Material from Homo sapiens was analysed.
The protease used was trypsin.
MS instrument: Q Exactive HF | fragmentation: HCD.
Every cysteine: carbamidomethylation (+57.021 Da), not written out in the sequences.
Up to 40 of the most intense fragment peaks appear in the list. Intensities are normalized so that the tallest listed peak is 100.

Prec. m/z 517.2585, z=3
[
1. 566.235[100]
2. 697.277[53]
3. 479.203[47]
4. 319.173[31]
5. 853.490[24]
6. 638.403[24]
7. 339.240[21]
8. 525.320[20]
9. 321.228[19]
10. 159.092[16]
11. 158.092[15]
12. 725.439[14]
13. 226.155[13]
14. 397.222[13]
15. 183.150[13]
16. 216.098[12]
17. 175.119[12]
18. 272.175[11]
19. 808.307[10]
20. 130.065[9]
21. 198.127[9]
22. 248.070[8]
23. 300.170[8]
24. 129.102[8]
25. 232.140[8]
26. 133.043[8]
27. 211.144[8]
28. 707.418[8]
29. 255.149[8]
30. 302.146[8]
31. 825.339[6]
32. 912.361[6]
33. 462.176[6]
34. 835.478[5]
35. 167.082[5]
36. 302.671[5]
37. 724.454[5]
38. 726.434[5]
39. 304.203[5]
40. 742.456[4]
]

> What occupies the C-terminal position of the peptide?
Arginine, written R.

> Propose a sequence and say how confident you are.
KPIWLSQMSCSGR
Confidence: 0.99

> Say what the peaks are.
133.043 → immonium C(cam)
158.092 → y1-NH3
159.092 → immonium W
175.119 → y1
183.150 → int(PI-CO)
211.144 → int(PI)
216.098 → int(SQ)
226.155 → b2
232.140 → y2
248.070 → int(SC)
272.175 → int(IW-CO)
300.170 → int(IW)
302.146 → y3-NH3
319.173 → y3
321.228 → b3-H2O
339.240 → b3
397.222 → int(PIW)
462.176 → y4-NH3
479.203 → y4
525.320 → b4
566.235 → y5
638.403 → b5
697.277 → y6
707.418 → b6-H2O
725.439 → b6
808.307 → y7-NH3
825.339 → y7
835.478 → b7-H2O
853.490 → b7
912.361 → y8

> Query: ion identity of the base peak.
m/z 566.235 is identified as y5, representing the last 5 residues (SCSGR), charge 1+.

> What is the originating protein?
CD5 antigen-like (CD5L, O43866), residues 199 to 211.